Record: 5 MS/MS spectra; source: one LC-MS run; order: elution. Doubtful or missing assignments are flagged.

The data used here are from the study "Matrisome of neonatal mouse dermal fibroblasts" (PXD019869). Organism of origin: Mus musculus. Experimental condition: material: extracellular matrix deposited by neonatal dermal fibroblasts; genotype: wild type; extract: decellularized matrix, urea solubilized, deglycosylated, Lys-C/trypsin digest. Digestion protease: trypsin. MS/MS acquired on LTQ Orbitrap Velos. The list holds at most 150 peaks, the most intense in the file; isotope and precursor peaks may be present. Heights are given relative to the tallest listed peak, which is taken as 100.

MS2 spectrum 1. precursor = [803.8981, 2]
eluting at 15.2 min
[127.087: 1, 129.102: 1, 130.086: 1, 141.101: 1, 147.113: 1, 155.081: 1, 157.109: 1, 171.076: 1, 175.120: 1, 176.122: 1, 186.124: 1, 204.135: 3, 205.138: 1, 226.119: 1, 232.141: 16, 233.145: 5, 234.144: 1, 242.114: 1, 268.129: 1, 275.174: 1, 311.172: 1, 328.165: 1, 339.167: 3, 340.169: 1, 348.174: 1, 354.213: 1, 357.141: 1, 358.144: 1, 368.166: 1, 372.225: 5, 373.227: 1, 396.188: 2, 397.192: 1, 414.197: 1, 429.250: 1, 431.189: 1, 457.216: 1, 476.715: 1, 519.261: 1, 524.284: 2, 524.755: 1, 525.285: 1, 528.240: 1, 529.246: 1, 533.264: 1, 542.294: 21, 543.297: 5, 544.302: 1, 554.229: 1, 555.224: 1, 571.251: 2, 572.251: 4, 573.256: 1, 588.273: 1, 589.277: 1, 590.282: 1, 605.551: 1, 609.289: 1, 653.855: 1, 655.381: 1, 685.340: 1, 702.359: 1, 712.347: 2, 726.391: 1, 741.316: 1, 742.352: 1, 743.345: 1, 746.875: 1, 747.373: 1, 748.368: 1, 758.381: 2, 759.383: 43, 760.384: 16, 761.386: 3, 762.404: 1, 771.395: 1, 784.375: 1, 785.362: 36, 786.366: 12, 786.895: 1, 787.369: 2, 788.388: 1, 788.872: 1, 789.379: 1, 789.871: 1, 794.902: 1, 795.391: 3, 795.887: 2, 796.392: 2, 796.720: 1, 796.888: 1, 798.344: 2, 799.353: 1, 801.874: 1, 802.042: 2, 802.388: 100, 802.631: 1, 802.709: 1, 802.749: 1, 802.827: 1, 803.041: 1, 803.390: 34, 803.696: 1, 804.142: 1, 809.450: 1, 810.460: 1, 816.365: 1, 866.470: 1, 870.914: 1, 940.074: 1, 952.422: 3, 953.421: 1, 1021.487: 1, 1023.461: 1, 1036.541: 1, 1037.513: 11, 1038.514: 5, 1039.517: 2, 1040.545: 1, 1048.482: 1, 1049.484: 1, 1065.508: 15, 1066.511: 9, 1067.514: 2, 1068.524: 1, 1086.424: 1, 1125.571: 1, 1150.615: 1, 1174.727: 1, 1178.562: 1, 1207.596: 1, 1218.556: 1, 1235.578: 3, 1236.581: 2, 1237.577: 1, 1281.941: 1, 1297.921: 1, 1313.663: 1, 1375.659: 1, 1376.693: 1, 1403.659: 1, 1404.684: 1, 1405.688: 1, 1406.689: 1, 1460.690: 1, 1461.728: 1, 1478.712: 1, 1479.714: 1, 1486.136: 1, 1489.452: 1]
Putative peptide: NGERGGP(ox)GGPGLP(ox)GPAGK, fair
Matched peaks:
ion	m/z
y6	542.29
b12	1065.51
a12	1037.51
b12 13C	1066.51
y6 13C	543.30
a12 13C	1038.51
y4	372.23
prec-NH3²⁺	795.39
b14	1235.58
P(ox)GPA internal	339.17
b11	952.42
y2	204.14
b12 13C2	1067.51
prec-NH3²⁺ 13C	795.89
P(ox)GPAG internal	396.19
b14 13C	1236.58
a12 13C2	1039.52
b9	798.34
b6	571.25
prec-NH3²⁺ 13C2	796.39
b16	1403.66
b12-NH3	1048.48
b11 13C	953.42
y5	429.25
b4	457.22
prec-H2O²⁺	794.90
y9	809.45
b11²⁺	476.72
b17	1460.69
y6 13C2	544.30
y10	866.47
b6-NH3	554.23
y1-H2O	129.10
y1	147.11
b9 13C	799.35
P(ox)GP internal	268.13
y4 13C	373.23
y12	1036.54
y15²⁺	653.86
b14 13C2	1237.58
b12 13C3	1068.52
y7	655.38
GPA internal	226.12
b12²⁺	533.26
y4-H2O	354.21
y17²⁺	746.88
b8	741.32
b12-NH3 13C	1049.48
b14-H2O²⁺	609.29
P(ox)GPAG internal 13C	397.19
y17²⁺ 13C	747.37
P(ox)GPA internal 13C	340.17
y9 13C	810.46
y2-H2O	186.12
y3	275.17
prec-NH3²⁺ 13C3	796.89
y1-NH3	130.09
y2 13C	205.14
b14-NH3	1218.56
b13	1178.56

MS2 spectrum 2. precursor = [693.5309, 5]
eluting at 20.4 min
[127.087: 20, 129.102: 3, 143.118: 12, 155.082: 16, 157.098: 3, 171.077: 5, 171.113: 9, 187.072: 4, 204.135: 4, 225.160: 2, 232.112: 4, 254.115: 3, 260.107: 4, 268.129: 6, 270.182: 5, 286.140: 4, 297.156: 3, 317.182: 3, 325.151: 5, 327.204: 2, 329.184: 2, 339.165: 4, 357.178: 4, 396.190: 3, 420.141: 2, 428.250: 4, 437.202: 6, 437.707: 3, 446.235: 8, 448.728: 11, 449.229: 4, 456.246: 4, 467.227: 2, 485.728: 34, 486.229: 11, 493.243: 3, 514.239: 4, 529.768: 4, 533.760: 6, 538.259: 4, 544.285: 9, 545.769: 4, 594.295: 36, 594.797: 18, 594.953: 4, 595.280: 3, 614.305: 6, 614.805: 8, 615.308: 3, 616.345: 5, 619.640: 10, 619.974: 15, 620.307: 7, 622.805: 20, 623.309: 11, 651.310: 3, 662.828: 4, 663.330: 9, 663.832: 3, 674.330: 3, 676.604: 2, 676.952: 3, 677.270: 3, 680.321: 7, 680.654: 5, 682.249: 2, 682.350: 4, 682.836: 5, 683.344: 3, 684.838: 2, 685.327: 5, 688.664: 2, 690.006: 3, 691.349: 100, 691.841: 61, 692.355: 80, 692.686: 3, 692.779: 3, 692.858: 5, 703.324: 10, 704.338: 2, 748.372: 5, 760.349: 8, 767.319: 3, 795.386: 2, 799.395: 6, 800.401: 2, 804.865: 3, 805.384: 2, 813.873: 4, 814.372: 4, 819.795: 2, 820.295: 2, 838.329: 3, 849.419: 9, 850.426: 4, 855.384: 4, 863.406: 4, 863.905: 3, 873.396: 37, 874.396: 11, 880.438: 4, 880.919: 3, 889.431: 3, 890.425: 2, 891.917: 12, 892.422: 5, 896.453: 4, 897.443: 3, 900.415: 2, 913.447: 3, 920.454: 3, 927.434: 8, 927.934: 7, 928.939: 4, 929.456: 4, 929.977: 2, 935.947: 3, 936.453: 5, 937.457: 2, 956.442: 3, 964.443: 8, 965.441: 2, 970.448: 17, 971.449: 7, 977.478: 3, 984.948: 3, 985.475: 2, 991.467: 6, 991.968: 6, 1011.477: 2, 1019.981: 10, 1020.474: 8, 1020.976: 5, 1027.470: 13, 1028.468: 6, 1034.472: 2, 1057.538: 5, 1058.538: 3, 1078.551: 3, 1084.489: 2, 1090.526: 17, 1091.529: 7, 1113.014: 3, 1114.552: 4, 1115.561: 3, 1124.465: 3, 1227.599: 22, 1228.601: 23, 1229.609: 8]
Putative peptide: GLVGEP(ox)GPAGSKGESGNKGEP(ox)GSVGAQGPP(ox)GPSGEEGK, speculative
Matched peaks:
ion	m/z
y9	873.40
y10²⁺	485.73
y10	970.45
y11	1027.47
a2	143.12
y9 13C	874.40
y10²⁺ 13C	486.23
y7	703.32
b2	171.11
y8	760.35
y10 13C	971.45
P(ox)GP internal	268.13
y9²⁺	437.20
y11 13C	1028.47
b3	270.18
GPP(ox)G internal	325.15
VGE internal	286.14
y11²⁺	514.24
a5	428.25
P(ox)GPA internal	339.17
y9-H2O	855.38
b5	456.25
y2	204.14
P(ox)GSV internal	357.18
y9²⁺ 13C	437.71
QGPP(ox) internal	396.19
y1-H2O	129.10
b11-H2O	920.45
b4	327.20

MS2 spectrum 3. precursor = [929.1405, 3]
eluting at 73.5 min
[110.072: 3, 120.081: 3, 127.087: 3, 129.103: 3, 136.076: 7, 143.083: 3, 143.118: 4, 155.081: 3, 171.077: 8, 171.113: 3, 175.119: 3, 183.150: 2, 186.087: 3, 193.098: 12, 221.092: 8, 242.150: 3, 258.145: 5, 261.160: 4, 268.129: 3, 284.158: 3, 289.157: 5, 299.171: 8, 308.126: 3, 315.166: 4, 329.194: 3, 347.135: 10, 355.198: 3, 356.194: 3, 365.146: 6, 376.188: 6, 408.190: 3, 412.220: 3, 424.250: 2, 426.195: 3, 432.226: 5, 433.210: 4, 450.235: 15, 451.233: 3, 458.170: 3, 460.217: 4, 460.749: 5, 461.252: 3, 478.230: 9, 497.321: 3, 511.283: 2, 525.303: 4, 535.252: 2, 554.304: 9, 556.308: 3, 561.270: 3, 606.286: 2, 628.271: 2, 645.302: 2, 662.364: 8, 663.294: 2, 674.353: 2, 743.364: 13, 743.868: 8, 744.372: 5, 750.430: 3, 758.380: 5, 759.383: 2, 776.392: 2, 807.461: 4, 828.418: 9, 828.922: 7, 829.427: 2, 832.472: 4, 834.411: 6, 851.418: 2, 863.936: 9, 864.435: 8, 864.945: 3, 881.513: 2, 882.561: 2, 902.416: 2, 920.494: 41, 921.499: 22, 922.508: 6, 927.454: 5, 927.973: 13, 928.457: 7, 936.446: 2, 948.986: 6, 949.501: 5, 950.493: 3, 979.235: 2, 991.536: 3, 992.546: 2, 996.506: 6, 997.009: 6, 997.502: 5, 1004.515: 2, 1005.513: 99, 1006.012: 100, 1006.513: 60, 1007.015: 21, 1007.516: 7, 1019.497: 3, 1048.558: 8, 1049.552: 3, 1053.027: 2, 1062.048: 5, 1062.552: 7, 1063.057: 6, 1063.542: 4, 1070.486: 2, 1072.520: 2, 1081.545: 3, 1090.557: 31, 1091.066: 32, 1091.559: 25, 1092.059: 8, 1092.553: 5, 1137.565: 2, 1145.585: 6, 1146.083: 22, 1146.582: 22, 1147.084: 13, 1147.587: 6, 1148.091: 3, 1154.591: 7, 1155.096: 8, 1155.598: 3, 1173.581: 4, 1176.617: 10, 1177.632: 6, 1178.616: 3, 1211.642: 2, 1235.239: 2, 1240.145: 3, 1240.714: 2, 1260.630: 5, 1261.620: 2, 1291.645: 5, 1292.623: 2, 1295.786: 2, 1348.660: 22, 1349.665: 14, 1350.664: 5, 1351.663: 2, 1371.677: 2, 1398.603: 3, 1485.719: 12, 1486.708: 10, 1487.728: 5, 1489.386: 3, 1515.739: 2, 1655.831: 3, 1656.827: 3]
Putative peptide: GYSGLQGLP(ox)GLAGLHGDQGAP(ox)GPVGPAGPR, fair
Matched peaks:
ion	m/z
y22²⁺ 13C	1006.01
y22²⁺	1005.51
y22²⁺ 13C2	1006.51
y10	920.49
y24²⁺ 13C	1091.07
y24²⁺	1090.56
y24²⁺ 13C2	1091.56
y15	1348.66
y25-NH3²⁺ 13C	1146.58
y10 13C	921.50
y25-NH3²⁺	1146.08
y22²⁺ 13C3	1007.02
a5	450.24
y15 13C	1349.67
y16²⁺	743.36
y25-NH3²⁺ 13C2	1147.08
a2	193.10
y16	1485.72
y13	1176.62
b4-H2O	347.14
y6	554.30
y19²⁺	863.94
b5	478.23
y18²⁺	828.42
P(ox)G internal	171.08
y19²⁺ 13C	864.44
y16²⁺ 13C	743.87
GLQ internal	299.17
b2	221.09
y12	1048.56
y25²⁺ 13C	1155.10
y24²⁺ 13C3	1092.06
y23²⁺ 13C	1062.55
y18²⁺ 13C	828.92
y25²⁺	1154.59
immonium Y	136.08
b4	365.15
y25-NH3²⁺ 13C3	1147.59
y22-H2O²⁺	996.51
y21²⁺	948.99
y25-H2O²⁺	1145.59
y22-H2O²⁺ 13C	997.01
y23²⁺ 13C2	1063.06
y10 13C2	922.51
SGL internal	258.15
y15 13C2	1350.66
b8-H2O	758.38
y10²⁺	460.75
y16²⁺ 13C2	744.37
y23²⁺	1062.05
y22-H2O²⁺ 13C2	997.50
y14	1291.65
GL-CO internal	143.12
b5-H2O	460.22
P(ox)GLAGL internal	525.30
y25²⁺ 13C2	1155.60
LQ internal	242.15
QG internal	186.09
y3	329.19
GLP(ox) internal	284.16
QGLP(ox) internal	412.22
y8	750.43
y11	991.54
b3	308.13
y24-H2O²⁺	1081.55
y18	1655.83
P(ox)GP internal	268.13
GL internal	171.11
y18 13C	1656.83
y1	175.12
P(ox)GLA internal	355.20
P(ox)G-CO internal	143.08
GP internal	155.08
y10²⁺ 13C	461.25
immonium H	110.07
GLQG internal	356.19
GP-CO internal	127.09
b8-H2O 13C	759.38
b8	776.39
y11 13C	992.55
b7-H2O	645.30
y15 13C3	1351.66
y18²⁺ 13C2	829.43
b6	606.29

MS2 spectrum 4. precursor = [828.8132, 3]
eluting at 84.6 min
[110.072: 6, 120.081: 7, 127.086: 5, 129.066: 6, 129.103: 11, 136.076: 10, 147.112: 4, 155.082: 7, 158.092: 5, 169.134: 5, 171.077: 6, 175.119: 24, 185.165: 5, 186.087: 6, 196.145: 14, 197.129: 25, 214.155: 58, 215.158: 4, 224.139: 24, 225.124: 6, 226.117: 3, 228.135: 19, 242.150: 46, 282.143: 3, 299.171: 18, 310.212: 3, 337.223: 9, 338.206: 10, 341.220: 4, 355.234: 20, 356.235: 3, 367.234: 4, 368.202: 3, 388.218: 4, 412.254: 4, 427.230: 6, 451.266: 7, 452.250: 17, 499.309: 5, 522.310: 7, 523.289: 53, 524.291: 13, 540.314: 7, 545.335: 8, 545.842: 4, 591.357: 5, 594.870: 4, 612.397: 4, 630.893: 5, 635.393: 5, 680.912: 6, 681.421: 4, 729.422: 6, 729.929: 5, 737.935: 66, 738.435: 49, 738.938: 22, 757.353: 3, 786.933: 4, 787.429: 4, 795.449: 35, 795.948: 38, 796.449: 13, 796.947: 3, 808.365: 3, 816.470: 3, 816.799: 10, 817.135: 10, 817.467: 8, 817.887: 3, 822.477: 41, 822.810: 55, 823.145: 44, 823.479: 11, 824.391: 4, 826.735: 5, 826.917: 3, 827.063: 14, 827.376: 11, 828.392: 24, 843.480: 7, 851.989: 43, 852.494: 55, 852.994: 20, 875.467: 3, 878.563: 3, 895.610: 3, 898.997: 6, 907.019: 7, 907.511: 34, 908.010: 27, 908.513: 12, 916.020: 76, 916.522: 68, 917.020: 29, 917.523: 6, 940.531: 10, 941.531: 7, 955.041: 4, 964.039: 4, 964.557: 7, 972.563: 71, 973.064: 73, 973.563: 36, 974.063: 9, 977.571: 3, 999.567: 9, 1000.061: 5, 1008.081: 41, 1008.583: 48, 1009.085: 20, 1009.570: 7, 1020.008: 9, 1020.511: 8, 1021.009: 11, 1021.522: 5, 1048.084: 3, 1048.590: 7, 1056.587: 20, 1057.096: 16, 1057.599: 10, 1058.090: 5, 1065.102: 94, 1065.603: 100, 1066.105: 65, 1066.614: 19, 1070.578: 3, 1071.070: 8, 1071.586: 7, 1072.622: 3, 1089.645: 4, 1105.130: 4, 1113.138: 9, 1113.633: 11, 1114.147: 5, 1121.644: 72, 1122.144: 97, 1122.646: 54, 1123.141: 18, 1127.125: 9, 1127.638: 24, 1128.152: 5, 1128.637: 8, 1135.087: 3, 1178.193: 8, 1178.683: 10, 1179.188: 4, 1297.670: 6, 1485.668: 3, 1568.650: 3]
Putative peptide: QLINALQIN(deam)NTAVGHALVLPARR via the M+1 peak, good
Modified residues: deamidation on N9 | Elemental formula: C109H187N35O31 | Matched intensity: 83% | Backbone bonds with an ion: 15 of 22
Matched peaks:
ion	m/z
y20²⁺ 13C	1065.60
y21²⁺ 13C	1122.14
y20²⁺	1065.10
y17²⁺	916.02
y18²⁺ 13C	973.06
y21²⁺	1121.64
y18²⁺	972.56
y17²⁺ 13C	916.52
y14²⁺	737.94
y20²⁺ 13C2	1066.11
a2	214.16
y16²⁺ 13C	852.49
prec-H2O³⁺ 13C	822.81
y21²⁺ 13C2	1122.65
b5-NH3	523.29
y14²⁺ 13C	738.44
y19²⁺ 13C	1008.58
b2	242.15
prec-H2O³⁺ 13C2	823.15
y16²⁺	851.99
prec-H2O³⁺	822.48
y19²⁺	1008.08
y15²⁺ 13C	795.95
y18²⁺ 13C2	973.56
y15²⁺	795.45
y17-NH3²⁺	907.51
y17²⁺ 13C2	917.02
y17-NH3²⁺ 13C	908.01
y1	175.12
b2-H2O	224.14
y14²⁺ 13C2	738.94
y20-NH3²⁺	1056.59
y19²⁺ 13C2	1009.09
b3	355.23
y16²⁺ 13C2	852.99
IN internal	228.14
y20²⁺ 13C3	1066.61
y21²⁺ 13C3	1123.14
INA internal	299.17
b4-NH3	452.25
y20-NH3²⁺ 13C	1057.10
y15²⁺ 13C2	796.45
b5-NH3 13C	524.29
y17-NH3²⁺ 13C2	908.51
prec-H2O³⁺ 13C3	823.48
y21-NH3²⁺ 13C	1113.63
b3-NH3	338.21
y20-NH3²⁺ 13C2	1057.60
y19-NH3²⁺	999.57
y18²⁺ 13C3	974.06
y21-NH3²⁺	1113.14
b3-H2O	337.22
y10²⁺	545.34
y22²⁺	1178.19
y17-H2O²⁺	907.02
b5-H2O	522.31
b5	540.31
y16-NH3²⁺	843.48
b4-H2O	451.27
b9	1009.57
NA internal	186.09
b2-NH3	225.12
immonium H	110.07
y14-NH3²⁺	729.42
y17²⁺ 13C3	917.52
NALQ internal	427.23
y13²⁺	680.91
y4	499.31
y14-NH3²⁺ 13C	729.93
y1-NH3	158.09
y19-NH3²⁺ 13C	1000.06
b6-H2O	635.39
y10²⁺ 13C	545.84
y15-NH3²⁺ 13C	787.43
y15-NH3²⁺	786.93
LIN internal	341.22
y11²⁺	594.87
y5	612.40
a2 13C	215.16
LINA internal	412.25
VLP internal	310.21
y15²⁺ 13C3	796.95
b3 13C	356.24
y8-NH3	878.56

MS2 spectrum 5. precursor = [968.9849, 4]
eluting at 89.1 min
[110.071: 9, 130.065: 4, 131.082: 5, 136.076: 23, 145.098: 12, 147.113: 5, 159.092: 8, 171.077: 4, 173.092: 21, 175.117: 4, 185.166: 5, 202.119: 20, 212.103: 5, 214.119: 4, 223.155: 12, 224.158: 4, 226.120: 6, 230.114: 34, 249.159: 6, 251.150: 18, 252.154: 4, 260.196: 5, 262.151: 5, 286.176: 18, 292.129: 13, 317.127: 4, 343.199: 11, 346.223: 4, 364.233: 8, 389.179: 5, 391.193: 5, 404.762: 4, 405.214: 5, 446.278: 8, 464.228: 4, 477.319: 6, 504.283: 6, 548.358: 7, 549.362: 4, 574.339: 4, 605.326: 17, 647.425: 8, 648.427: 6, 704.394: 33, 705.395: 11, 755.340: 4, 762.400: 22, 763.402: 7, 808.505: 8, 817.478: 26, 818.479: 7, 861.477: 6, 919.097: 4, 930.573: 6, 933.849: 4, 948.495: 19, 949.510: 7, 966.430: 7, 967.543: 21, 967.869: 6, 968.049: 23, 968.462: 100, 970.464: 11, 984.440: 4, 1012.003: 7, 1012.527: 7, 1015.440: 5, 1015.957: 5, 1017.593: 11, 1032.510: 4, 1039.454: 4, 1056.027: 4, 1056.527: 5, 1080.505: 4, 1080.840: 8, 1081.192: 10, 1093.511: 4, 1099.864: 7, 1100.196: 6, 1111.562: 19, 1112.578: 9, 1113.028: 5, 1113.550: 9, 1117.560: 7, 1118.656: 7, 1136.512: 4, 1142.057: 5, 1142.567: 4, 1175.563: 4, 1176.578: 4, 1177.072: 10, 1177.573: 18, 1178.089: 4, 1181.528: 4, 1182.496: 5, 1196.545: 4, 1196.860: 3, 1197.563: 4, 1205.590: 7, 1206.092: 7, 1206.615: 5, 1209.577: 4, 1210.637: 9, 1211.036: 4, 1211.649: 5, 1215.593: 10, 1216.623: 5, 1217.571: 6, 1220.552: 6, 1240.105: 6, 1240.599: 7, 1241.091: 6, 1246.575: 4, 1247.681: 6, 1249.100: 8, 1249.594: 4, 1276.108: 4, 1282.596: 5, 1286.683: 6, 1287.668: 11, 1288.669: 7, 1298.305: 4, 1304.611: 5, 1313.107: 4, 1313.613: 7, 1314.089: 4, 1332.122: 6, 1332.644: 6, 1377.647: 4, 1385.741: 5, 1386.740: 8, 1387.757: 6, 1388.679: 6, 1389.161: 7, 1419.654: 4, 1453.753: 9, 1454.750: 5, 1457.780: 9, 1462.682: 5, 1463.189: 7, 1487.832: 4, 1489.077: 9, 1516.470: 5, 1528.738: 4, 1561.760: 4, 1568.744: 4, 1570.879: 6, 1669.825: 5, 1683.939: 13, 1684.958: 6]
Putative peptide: LRIPQVTPADSGEYVC(cam)HVSN(deam)GAGSQETSLIVTIESR via the M+1 peak, good
Modified residues: carbamidomethylation on C16 and deamidation on N20 | Elemental formula: C164H267N47O59S | Matched intensity: 25% | Backbone bonds with an ion: 17 of 35
Matched peaks:
ion	m/z
y6	704.39
y7	817.48
immonium Y	136.08
b22²⁺ 13C	1177.57
y5	605.33
y9	1017.59
y6 13C	705.40
b22²⁺	1177.07
immonium H	110.07
b24²⁺	1249.10
b7	808.51
y7 13C	818.48
b23²⁺ 13C	1206.09
b23²⁺	1205.59
b28-H2O²⁺ 13C	1463.19
y10	1118.66
b25²⁺ 13C	1313.61
b18²⁺	1012.00
b24-H2O²⁺ 13C	1240.60
y8	930.57
y4	504.28
y11	1247.68
b24-H2O²⁺ 13C2	1241.09
b24-H2O²⁺	1240.11
y2	262.15
b28-H2O²⁺	1462.68
y3	391.19
b25-NH3²⁺	1304.61
b20²⁺	1113.03
b25²⁺	1313.11
b24²⁺ 13C	1249.59
b26²⁺	1377.65
y1	175.12
b27-NH3²⁺	1419.65
b7²⁺	404.76